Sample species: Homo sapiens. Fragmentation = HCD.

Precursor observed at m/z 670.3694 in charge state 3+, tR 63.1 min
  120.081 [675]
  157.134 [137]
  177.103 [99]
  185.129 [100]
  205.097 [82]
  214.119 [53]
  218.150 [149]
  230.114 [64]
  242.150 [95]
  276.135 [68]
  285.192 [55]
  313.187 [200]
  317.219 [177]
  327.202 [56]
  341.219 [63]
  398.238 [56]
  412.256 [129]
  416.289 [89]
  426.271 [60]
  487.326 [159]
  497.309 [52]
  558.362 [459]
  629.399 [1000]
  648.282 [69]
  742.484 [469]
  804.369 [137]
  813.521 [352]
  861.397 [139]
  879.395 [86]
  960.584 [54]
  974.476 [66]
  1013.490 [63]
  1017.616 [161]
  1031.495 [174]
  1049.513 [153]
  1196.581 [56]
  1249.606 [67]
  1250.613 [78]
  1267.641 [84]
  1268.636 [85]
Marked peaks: immonium F (120.081); internal-AI-CO (157.134); internal-FG-CO (177.103); internal-AI (185.129); internal-FG (205.097); internal-GVG (214.119); y2 (218.150); b3 (230.114); internal-AAV (242.150); internal-GFA (276.135); internal-AAAV (313.187); y3 (317.219); internal-GVGL (327.202); internal-AAVV (341.219); y4 (416.289); y5 (487.326); y6 (558.362); y7 (629.399); b7-H2O (648.282); y8 (742.484); b9-H2O (804.369); y9 (813.521); b10-H2O (861.397); b10 (879.395); y10 (960.584); b11-H2O (974.476); y11 (1017.616); b12-H2O (1031.495); b12 (1049.513); b13 (1196.581); b14-H2O (1249.606); b14-H2O isotope (1250.613)
Top hit: AGTFGTMGVGLGFAIAAAVVAK
Est. probability: 0.99
Alternative assignments: none in contention
Modifications: none
Elemental formula: C92H149N23O25S
Calculated mass: 2008.0816 Da
Matched intensity: 91%
Bonds covered: 12 of 21
Source protein: 2-hydroxyacyl-CoA lyase 1 (HACL1, Q9UJ83)
Protein positions: 420-441
Neutral mass: 2008.086 Da